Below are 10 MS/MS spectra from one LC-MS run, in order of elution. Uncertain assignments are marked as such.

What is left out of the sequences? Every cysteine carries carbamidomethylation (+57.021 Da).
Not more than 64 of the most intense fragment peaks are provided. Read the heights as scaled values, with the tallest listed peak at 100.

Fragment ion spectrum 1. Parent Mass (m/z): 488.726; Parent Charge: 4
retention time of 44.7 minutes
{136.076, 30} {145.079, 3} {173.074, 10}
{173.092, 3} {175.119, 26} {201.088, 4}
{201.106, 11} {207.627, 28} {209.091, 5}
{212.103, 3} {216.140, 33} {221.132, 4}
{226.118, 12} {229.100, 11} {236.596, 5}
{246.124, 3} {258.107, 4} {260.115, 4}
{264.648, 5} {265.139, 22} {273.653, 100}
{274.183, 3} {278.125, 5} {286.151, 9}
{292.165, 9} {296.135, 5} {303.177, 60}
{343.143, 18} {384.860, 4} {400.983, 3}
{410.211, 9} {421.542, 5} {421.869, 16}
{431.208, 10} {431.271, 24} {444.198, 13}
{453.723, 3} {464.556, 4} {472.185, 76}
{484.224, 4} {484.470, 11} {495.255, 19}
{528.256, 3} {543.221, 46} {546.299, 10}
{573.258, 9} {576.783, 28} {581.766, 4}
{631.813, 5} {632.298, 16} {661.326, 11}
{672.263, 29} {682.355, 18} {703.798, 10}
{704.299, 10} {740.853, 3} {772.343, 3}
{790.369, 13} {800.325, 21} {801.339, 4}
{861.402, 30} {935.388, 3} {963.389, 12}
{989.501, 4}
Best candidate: M(ox)VNE(-h2o)AEQYKAEDDKQR - low, 55%
Peak annotations: y_1 at 175.12; y_2 at 303.18; y_3 at 431.27; y_3(2+) at 216.14; y_4 at 546.30; y_4(2+) at 273.65; y_5 at 661.33; y_6 at 790.37; y_7 at 861.40; y_7(2+) at 431.21; y_8 at 989.50; y_8(2+) at 495.26; y_9(2+) at 576.78; y_9(3+) at 384.86; y_12(2+) at 740.85; b_4 at 472.19; b_5 at 543.22; b_6 at 672.26; b_7 at 800.33; b_8 at 963.39; b_10(2+) at 581.77; b_12(2+) at 703.80; y_2-NH3 at 286.15; y_3-NH3(2+) at 207.63; y_4-H2O(2+) at 264.65; y_4-NH3(2+) at 265.14; y_10-H2O(2+) at 631.81; y_10-NH3(2+) at 632.30; b_2-H2O at 229.10; b_3-H2O at 343.14; a_8 at 935.39; precursor-H2O(4+) at 484.22; precursor-NH3(4+) at 484.47; int AE-CO at 173.09; int AE at 201.09; int EQ at 258.11; int YK at 292.17; Y immonium at 136.08; b_12(2+) iso1 at 704.30

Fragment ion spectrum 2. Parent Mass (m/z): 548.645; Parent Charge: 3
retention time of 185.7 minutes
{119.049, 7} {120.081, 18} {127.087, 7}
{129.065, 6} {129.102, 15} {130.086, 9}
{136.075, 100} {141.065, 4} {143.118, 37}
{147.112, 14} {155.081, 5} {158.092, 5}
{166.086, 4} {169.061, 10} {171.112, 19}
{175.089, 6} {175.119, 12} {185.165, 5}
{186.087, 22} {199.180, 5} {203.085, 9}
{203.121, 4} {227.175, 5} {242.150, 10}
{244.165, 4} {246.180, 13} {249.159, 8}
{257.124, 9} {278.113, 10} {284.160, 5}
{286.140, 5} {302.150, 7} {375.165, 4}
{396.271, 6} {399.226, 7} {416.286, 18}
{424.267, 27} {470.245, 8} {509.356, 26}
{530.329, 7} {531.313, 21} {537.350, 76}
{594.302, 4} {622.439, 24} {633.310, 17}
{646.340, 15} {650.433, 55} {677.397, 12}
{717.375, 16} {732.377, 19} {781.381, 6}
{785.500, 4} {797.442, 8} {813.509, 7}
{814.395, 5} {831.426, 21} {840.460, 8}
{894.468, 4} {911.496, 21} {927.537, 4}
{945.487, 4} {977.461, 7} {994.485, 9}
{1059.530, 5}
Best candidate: RGPLIIYNADN(deam)GIVK - high, 90%
Molecular formula: C74H122N20O22
Calculated monoisotopic mass: 1642.9043 Da
Explained intensity: 69%
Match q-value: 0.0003
Order not shown by the fragments: R1-L4, G12-I13
Peak annotations: y_1 at 147.11; y_2 at 246.18; y_4 at 416.29; y_5 at 531.31; y_6 at 646.34; y_7 at 717.38; y_8 at 831.43; y_9 at 994.49; b_4 at 424.27; b_5 at 537.35; b_6 at 650.43; b_8 at 927.54; y_1-H2O at 129.10; y_1-NH3 at 130.09; y_8-NH3 at 814.40; y_9-NH3 at 977.46; a_4 at 396.27; a_5 at 509.36; a_6 at 622.44; int GP-CO at 127.09; int GI-CO at 143.12; int GP at 155.08; int NA-CO at 158.09; int GI at 171.11; int NA at 186.09; int LI-CO at 199.18; int LI at 227.18; int YN at 278.11; int N(deam)GI at 286.14; Y immonium at 136.08

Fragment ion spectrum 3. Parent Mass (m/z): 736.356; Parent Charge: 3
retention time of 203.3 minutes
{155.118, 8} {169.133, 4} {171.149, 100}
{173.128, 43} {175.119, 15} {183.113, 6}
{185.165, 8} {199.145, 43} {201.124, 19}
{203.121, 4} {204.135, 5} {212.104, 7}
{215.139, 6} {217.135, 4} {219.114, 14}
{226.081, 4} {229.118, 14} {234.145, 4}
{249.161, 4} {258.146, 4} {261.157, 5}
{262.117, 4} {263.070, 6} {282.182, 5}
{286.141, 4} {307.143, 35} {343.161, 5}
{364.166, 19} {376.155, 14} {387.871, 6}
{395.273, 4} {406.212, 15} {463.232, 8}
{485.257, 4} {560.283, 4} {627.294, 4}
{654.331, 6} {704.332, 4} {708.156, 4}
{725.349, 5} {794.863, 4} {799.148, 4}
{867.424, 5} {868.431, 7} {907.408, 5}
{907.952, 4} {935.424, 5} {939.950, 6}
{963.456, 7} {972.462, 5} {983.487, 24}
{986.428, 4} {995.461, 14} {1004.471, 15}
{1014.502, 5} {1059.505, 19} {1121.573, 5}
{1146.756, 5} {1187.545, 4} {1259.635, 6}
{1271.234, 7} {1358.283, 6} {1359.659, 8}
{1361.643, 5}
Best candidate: VVEGSEM(ox)VHTLTICDIVCK with an M+1 precursor - low, 60%
Peak annotations: y_2 at 307.14; y_3 at 406.21; y_9 at 1121.57; y_11 at 1359.66; y_16(2+) at 939.95; y_17(2+) at 1004.47; b_2 at 199.15; y_17-CH4SO(2+) at 972.46; y_17-H2O(2+) at 995.46; a_2 at 171.15; int VEG at 286.14; int EM(ox)V at 376.16

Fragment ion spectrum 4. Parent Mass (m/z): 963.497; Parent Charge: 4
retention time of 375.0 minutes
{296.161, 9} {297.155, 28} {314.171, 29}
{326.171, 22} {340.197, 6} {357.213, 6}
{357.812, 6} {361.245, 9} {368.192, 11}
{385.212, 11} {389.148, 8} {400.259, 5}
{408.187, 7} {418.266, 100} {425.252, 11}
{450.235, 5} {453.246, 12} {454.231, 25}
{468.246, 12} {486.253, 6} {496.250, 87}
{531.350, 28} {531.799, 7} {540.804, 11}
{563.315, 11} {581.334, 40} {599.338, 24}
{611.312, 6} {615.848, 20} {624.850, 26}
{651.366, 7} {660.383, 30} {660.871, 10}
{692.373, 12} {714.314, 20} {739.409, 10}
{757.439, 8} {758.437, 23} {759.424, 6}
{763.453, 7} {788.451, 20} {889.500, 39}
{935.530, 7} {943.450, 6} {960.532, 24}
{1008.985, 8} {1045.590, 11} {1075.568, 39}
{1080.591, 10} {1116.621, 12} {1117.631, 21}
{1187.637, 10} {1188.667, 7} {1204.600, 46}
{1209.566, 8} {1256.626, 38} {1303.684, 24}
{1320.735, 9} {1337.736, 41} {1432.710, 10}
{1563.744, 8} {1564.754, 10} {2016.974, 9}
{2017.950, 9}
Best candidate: EALATLKPQAGVSAPAAGAQPVEQMEVEDATQEIGLTK with an M+2 precursor - very high, 98%
Molecular formula: C165H274N44O59S
Calculated monoisotopic mass: 3847.9513 Da
Explained intensity: 81%
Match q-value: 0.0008
Order not shown by the fragments: E1-L3, K7-G11, V12-A14, P15-Q20, P21-Q24, L36-K38
Peak annotations: y_3 at 361.25; y_4 at 418.27; y_5 at 531.35; y_6 at 660.38; y_7 at 788.45; y_8 at 889.50; y_9 at 960.53; y_10 at 1075.57; y_11 at 1204.60; y_12 at 1303.68; y_13 at 1432.71; y_14 at 1563.74; y_18 at 2016.97; y_18(2+) at 1008.99; y_24(2+) at 1256.63; b_3 at 314.17; b_4 at 385.21; b_5 at 486.25; b_6 at 599.34; b_11 at 1080.59; b_11(2+) at 540.80; b_14 at 1337.74; y_4-H2O at 400.26; b_3-H2O at 296.16; b_5-H2O at 468.25; b_6-H2O at 581.33; b_9-NH3 at 935.53; b_11-H2O(2+) at 531.80; b_13-H2O(2+) at 624.85; b_14-NH3 at 1320.74; b_14-NH3(2+) at 660.87; a_4 at 357.21; int PQA at 297.16; int PVE at 326.17; int PAAGA at 368.19; int EQM at 389.15; int KPQA at 425.25; int PQAGV at 453.25; int QPVE at 454.23; int PAAGAQ at 496.25; int PVEQME at 714.31; y_14 iso1 at 1564.75

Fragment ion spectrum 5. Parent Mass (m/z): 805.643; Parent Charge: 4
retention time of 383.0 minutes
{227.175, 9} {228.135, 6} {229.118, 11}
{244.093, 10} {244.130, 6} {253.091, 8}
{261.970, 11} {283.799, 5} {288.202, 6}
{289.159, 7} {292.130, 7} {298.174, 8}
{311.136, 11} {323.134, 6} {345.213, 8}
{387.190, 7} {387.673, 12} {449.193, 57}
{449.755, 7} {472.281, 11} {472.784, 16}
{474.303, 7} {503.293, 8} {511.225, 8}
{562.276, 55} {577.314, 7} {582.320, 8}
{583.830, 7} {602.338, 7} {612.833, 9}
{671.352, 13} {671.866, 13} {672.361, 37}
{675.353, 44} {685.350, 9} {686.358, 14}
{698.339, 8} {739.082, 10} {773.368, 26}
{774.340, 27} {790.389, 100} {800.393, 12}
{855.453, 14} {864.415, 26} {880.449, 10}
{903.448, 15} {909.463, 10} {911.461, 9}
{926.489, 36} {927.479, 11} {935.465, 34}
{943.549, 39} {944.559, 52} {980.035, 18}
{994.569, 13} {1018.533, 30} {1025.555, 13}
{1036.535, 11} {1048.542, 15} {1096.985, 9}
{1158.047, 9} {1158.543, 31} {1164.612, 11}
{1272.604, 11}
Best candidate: VKDVNEGIAVCTDALKENENDIDLLCNR with an M+2 precursor - high, 85%
Molecular formula: C132H221N39O50S2
Calculated monoisotopic mass: 3216.5391 Da
Explained intensity: 43%
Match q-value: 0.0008
Order not shown by the fragments: V1-E6, G7-I8, C11-D21, N27-R28
Peak annotations: y_2 at 289.16; y_3 at 449.19; y_4 at 562.28; y_5 at 675.35; y_6 at 790.39; y_18(2+) at 1096.99; b_6 at 685.35; b_8 at 855.45; b_9 at 926.49; b_10 at 1025.56; b_21(2+) at 1158.05; y_6-NH3 at 773.37; y_6-NH3(2+) at 387.19; y_14-H2O(2+) at 864.42; b_9-NH3 at 909.46; b_6 iso1 at 686.36; b_21(2+) iso1 at 1158.54

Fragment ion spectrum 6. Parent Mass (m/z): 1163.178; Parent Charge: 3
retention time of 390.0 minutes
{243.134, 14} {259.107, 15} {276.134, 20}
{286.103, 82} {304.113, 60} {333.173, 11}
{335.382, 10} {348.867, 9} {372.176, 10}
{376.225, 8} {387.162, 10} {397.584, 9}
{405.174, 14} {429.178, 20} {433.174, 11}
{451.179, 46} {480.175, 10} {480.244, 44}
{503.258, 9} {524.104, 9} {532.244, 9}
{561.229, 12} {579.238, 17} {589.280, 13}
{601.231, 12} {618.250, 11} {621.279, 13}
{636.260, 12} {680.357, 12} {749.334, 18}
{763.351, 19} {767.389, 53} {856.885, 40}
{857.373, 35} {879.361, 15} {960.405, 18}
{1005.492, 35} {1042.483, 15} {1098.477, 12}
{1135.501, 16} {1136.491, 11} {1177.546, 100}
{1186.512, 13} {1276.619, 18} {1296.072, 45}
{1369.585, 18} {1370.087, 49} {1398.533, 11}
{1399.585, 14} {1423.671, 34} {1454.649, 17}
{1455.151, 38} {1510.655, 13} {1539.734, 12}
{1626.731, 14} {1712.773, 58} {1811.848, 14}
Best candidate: SSEFQGIM(ox)GYTEDDVVSSDFVGDTHSSIFDAK with an M+1 precursor - very high, 99%
Molecular formula: C150H220N36O58S
Calculated monoisotopic mass: 3485.5093 Da
Explained intensity: 74%
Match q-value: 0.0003
Order not shown by the fragments: S1-E3, G9-T11, E12-V15, S17-D19, G22-D23, T24-H25, S27-I28, D30-K32
Peak annotations: y_3 at 333.17; y_4 at 480.24; y_6 at 680.36; y_7 at 767.39; y_9 at 1005.49; y_9(2+) at 503.26; y_11 at 1177.55; y_11(2+) at 589.28; y_12 at 1276.62; y_13 at 1423.67; y_16 at 1712.77; y_16(2+) at 856.89; y_17 at 1811.85; y_21(2+) at 1135.50; y_24(2+) at 1296.07; y_25(2+) at 1369.59; y_27(2+) at 1454.65; b_3 at 304.11; b_4 at 451.18; b_5 at 579.24; b_6 at 636.26; b_7 at 749.33; b_3-H2O at 286.10; b_4-H2O at 433.17; b_5-H2O at 561.23; b_6-H2O at 618.25; b_8-NH3 at 879.36; int FQ at 276.13; int EFQ-H2O at 387.16; int EFQ at 405.17; y_25(2+) iso1 at 1370.09; y_27(2+) iso1 at 1455.15

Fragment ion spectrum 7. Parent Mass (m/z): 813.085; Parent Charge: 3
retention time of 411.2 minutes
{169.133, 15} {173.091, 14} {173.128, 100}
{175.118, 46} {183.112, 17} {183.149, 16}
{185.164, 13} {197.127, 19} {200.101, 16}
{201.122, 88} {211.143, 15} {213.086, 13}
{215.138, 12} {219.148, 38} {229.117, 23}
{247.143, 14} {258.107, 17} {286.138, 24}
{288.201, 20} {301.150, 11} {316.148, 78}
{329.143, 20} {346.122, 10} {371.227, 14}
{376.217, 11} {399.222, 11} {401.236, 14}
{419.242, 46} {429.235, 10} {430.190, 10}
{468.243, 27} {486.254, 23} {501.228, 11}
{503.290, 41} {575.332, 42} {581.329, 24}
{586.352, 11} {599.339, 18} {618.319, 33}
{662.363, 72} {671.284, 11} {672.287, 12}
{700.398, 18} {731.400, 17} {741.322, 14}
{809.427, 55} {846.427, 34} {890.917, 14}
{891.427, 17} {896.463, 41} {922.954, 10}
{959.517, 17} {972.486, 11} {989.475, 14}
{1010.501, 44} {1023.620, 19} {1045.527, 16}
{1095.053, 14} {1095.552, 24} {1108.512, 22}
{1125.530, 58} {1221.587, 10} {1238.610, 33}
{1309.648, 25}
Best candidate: TEDPDLPAFYFDPLINPITQK with an M+3 precursor - moderate, 65%
Peak annotations: y_3 at 376.22; y_5 at 586.35; y_6 at 700.40; y_9 at 1023.62; b_3 at 346.12; b_6 at 671.28; b_2-H2O at 213.09; b_6 iso1 at 672.29

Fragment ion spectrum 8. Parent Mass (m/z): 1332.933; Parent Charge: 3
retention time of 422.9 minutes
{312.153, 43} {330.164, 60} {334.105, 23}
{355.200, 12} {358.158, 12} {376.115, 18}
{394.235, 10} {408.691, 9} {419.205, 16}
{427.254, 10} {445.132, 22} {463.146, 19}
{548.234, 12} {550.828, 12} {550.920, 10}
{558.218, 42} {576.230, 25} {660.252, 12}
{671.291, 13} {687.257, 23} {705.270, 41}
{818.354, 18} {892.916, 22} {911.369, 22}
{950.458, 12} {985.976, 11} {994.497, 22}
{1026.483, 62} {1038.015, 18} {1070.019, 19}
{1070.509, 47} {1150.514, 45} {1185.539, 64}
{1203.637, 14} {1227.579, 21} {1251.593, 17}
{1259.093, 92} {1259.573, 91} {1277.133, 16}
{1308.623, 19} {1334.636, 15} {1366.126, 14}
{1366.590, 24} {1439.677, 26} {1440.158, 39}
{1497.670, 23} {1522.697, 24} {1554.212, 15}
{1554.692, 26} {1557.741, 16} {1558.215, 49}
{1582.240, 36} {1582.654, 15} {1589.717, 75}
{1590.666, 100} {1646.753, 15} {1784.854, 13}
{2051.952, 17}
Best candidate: LESMDEIANDFDVFACSPGLGAFELLKDETMMPM(ox)R with an M+1 precursor - moderate, 75%; LESMDEIAN(deam)DFDVFACSPGLGAFELLKDETMMPM(ox)R - very low, 5%
Deamidation and a 13C precursor both add about 1 Da.
Peak annotations under the best match: y_3 at 419.21; y_7 at 911.37; y_15 at 1784.85; y_15(2+) at 892.92; y_18 at 2051.95; y_18(2+) at 1026.48; y_19(2+) at 1070.02; y_21(2+) at 1185.54; y_22(2+) at 1259.09; y_23(2+) at 1308.62; y_24(2+) at 1366.13; y_25(2+) at 1439.68; y_27(2+) at 1554.21; y_28(2+) at 1589.72; b_3 at 330.16; b_5 at 576.23; b_6 at 705.27; b_7 at 818.35; y_18-CH4SO(2+) at 994.50; y_19-CH4SO(2+) at 1038.02; b_3-H2O at 312.15; b_5-H2O at 558.22; b_6-H2O at 687.26; a_5 at 548.23; int SMD at 334.11; int DEI at 358.16; int MDE at 376.12; int ESMD at 463.15

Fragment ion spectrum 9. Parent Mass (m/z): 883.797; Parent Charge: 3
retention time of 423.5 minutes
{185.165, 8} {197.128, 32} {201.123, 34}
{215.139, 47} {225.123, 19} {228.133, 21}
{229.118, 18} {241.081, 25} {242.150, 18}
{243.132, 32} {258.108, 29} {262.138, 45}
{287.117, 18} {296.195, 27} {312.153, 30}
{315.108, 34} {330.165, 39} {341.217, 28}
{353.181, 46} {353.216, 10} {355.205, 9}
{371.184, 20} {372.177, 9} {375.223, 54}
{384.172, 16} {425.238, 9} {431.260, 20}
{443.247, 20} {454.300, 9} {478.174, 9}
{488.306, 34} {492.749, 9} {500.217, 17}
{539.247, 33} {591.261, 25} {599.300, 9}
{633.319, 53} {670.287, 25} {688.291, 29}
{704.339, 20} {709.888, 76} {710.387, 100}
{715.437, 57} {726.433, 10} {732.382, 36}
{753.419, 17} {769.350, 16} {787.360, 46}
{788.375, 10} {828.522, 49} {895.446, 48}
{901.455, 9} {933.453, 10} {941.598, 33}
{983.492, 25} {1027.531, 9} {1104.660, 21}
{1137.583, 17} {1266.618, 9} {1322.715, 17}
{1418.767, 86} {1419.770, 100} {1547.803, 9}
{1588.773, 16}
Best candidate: ELQEGMVITVEPGCYLINILLDK with an M+2 precursor - very high, 99%
Molecular formula: C118H195N27O37S2
Calculated monoisotopic mass: 2646.3649 Da
Explained intensity: 71%
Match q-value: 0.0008
Order not shown by the fragments: E1-L2, Q3-M6, I8-V10, P12-C14, N18-I19, D22-K23
Peak annotations: y_2 at 262.14; y_3 at 375.22; y_4 at 488.31; y_6 at 715.44; y_7 at 828.52; y_8 at 941.60; y_9 at 1104.66; y_12 at 1418.77; y_12(2+) at 709.89; y_13 at 1547.80; b_2 at 243.13; b_6 at 688.29; b_7 at 787.36; b_2-H2O at 225.12; b_3-H2O at 353.18; b_5-H2O at 539.25; b_6-H2O at 670.29; b_7-H2O at 769.35; b_9-H2O at 983.49; a_2 at 215.14; int TV at 201.12; int IN at 228.13; int VE at 229.12; int LQ at 242.15; int QE at 258.11; int TVE-H2O at 312.15; int PGC at 315.11; int TVE at 330.17; int LIN at 341.22; int ITVE at 443.25; int LINI at 454.30; int PGCY at 478.17; int PGCYLI at 704.34; y_12(2+) iso1 at 710.39; y_12 iso1 at 1419.77

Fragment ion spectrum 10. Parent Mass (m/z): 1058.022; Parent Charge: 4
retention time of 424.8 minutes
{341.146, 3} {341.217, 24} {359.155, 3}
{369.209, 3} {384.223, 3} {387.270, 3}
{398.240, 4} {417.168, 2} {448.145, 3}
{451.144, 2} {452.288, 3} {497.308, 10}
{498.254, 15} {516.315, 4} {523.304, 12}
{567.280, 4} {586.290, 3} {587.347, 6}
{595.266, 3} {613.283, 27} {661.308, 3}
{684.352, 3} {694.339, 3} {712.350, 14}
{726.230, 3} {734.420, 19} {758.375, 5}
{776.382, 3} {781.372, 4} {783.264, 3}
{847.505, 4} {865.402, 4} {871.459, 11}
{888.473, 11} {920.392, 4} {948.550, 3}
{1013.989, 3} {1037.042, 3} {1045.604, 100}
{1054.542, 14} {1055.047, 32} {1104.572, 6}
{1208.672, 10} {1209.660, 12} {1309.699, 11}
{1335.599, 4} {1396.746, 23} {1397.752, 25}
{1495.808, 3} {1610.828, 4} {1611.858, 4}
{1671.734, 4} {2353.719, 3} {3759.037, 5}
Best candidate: NLIGVDYIGM(ox)GADYDGVSYVPTGLEDVSTYPTLFAELVR with an M+3 precursor - high, 90%
Molecular formula: C191H289N43O63S
Calculated monoisotopic mass: 4225.0453 Da
Explained intensity: 78%
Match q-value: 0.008
Order not shown by the fragments: N1-I3, D6-I8, G9-D13, Y14-V20, P21-E25, L37-R39
Peak annotations: y_3 at 387.27; y_4 at 516.32; y_5 at 587.35; y_6 at 734.42; y_7 at 847.51; y_8 at 948.55; y_9 at 1045.60; y_9(2+) at 523.30; y_10 at 1208.67; y_11 at 1309.70; y_12 at 1396.75; y_13 at 1495.81; y_14 at 1610.83; y_19(2+) at 1054.54; b_3 at 341.22; b_4 at 398.24; b_5 at 497.31; b_8 at 888.47; b_13 at 1335.60; b_7-NH3 at 758.38; b_8-NH3 at 871.46; int DGVS at 359.16; int PTGL at 369.21; int DYDG at 451.14; int PTGLE at 498.25; int PTGLED at 613.28; y_19(2+) iso1 at 1055.05; y_12 iso1 at 1397.75

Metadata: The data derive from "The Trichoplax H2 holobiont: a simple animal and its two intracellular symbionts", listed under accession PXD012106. The biological material was derived from Trichoplax sp. H2. Experimental condition: material: whole animals. Proteolysis was carried out with trypsin. Acquisition: HCD on Q Exactive.